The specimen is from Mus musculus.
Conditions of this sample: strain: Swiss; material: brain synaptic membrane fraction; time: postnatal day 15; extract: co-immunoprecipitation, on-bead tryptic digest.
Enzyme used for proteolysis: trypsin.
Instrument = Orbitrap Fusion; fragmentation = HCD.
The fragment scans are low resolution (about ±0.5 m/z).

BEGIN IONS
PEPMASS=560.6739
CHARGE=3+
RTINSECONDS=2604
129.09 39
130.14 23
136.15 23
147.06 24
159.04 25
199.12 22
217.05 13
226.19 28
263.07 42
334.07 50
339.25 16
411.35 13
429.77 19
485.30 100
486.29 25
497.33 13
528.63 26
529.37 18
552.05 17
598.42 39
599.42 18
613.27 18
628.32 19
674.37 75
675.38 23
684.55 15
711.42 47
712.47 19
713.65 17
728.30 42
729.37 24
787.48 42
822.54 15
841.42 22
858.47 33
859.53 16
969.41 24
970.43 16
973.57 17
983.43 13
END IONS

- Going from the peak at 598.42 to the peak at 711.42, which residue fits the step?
  A gap of 113.00 fits leucine or isoleucine (L/I), residue mass 113.08.

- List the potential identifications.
  1. ADQKAVDLQILPKIK	near certain

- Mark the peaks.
  y4 485.30; y12-H2O^2+ 674.37; y6 711.42; b7 728.30; y5 598.42; y1-H2O 129.09; a2 159.04; y4 iso1 486.29; y1 147.06; b9 969.41; b7 iso1 729.37; b8 841.42; y6 iso1 712.47; b6 613.27; y5 iso1 599.42; b9 iso1 970.43; y7-NH3 822.54

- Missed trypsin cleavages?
  2, after K4 and K13.

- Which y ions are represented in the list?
  y1, y4, y5 and y6.

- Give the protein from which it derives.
  Large ribosomal subunit protein eL6 (Rpl6, P47911), residues 256 to 270.